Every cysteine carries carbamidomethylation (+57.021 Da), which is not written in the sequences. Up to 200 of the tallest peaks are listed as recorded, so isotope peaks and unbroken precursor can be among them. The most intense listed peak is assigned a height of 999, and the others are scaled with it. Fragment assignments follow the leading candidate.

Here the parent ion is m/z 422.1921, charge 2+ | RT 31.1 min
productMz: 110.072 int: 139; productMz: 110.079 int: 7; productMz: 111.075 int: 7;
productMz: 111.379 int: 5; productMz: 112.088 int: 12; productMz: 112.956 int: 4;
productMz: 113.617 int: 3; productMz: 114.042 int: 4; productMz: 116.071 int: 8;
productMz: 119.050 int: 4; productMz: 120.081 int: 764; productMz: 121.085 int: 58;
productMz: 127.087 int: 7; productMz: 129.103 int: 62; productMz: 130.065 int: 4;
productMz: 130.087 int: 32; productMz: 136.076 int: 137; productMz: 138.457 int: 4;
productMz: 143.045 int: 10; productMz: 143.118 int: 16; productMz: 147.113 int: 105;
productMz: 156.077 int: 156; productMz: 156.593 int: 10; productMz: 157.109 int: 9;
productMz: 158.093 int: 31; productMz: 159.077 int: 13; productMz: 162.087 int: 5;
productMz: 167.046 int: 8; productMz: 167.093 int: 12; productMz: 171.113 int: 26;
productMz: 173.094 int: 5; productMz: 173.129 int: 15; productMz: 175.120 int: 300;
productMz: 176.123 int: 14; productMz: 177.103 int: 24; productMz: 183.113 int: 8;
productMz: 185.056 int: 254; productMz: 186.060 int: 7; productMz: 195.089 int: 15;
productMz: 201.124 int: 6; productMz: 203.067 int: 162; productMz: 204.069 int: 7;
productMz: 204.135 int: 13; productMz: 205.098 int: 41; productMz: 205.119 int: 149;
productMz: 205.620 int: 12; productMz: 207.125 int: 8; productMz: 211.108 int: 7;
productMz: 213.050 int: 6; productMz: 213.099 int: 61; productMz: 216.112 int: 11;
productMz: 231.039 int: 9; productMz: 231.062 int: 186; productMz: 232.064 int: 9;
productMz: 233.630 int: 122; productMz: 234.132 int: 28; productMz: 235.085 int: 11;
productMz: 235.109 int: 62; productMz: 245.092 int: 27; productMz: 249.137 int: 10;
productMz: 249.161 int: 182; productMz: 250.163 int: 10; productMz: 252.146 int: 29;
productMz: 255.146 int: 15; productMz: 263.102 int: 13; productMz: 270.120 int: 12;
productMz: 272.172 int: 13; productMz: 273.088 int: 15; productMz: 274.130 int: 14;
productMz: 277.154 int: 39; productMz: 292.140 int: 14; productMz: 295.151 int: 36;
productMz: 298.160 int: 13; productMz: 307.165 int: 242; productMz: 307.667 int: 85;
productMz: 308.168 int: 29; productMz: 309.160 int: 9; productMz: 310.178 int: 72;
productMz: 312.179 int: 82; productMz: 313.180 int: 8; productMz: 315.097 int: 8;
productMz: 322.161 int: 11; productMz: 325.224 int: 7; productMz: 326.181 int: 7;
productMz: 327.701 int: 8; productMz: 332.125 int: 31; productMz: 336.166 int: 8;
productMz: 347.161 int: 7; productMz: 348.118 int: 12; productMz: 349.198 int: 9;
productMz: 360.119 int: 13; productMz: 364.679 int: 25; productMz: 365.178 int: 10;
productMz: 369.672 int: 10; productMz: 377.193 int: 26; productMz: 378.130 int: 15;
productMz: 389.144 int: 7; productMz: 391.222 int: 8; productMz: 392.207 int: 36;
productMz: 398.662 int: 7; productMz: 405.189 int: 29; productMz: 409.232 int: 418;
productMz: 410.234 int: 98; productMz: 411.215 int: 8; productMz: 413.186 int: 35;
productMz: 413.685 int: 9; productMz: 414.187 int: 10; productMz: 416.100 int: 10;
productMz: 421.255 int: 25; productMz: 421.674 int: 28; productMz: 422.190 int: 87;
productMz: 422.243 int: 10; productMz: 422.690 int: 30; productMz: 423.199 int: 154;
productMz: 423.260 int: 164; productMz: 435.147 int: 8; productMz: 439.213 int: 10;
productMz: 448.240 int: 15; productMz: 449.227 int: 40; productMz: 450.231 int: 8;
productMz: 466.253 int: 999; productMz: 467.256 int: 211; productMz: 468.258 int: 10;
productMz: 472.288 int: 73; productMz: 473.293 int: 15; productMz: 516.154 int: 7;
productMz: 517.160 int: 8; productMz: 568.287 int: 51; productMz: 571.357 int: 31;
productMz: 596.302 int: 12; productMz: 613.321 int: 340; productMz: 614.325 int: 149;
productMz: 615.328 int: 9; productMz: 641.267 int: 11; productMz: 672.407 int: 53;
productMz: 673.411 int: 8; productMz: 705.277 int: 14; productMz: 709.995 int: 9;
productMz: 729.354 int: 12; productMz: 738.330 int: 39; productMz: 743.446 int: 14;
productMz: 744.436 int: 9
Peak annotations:
| m/z | ion |
|---|---|
| 110.072 | imm(H) |
| 111.075 | imm(H) iso1 |
| 112.088 | imm(R-NH3) |
| 120.081 | imm(F) |
| 121.085 | imm(F) iso1 |
| 157.109 | y1-H2O |
| 158.093 | y1-NH3 |
| 175.120 | y1 |
| 176.123 | y1 iso1 |
| 177.103 | internal-FG-CO |
| 203.067 | a2 |
| 204.069 | a2 iso1 |
| 205.098 | internal-FG |
| 213.050 | b2-H2O |
| 231.062 | b2 |
| 232.064 | b2 iso1 |
| 233.630 | y4^2 |
| 234.132 | y4^2 iso1 |
| 235.109 | internal-DF-CO |
| 263.102 | internal-DF |
| 292.140 | internal-GPH |
| 295.151 | y2-NH3 |
| 307.165 | y5^2 |
| 307.667 | y5^2 iso1 |
| 308.168 | y5^2 iso2 |
| 312.179 | y2 |
| 313.180 | y2 iso1 |
| 360.119 | b3-H2O |
| 364.679 | y6^2 |
| 365.178 | y6^2 iso1 |
| 378.130 | b3 |
| 391.222 | y3-H2O |
| 392.207 | y3-NH3 |
| 409.232 | y3 |
| 410.234 | y3 iso1 |
| 413.186 | p-H2O^2 |
| 413.685 | p-H2O^2 iso1 |
| 422.190 | p^2 |
| 422.690 | p^2 iso1 |
| 439.213 | internal-FGPH |
| 448.240 | y4-H2O |
| 449.227 | y4-NH3 |
| 450.231 | y4-NH3 iso1 |
| 466.253 | y4 |
| 467.256 | y4 iso1 |
| 468.258 | y4 iso2 |
| 613.321 | y5 |
| 614.325 | y5 iso1 |
| 615.328 | y5 iso2 |
Candidate sequences:
* DDFGPHR (confidence 99%)
Chemical formula: C36H50N12O12 | Monoisotopic mass: 842.3671 Da | Precursor mass error: +3.0 ppm | Backbone bonds with an ion: 6 of 6 | Protein: Uroporphyrinogen decarboxylase (UROD, P06132) | Protein positions: 326-332 | Species: Homo sapiens

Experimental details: The sample was obtained from Homo sapiens. Precursor fragmentation: HCD.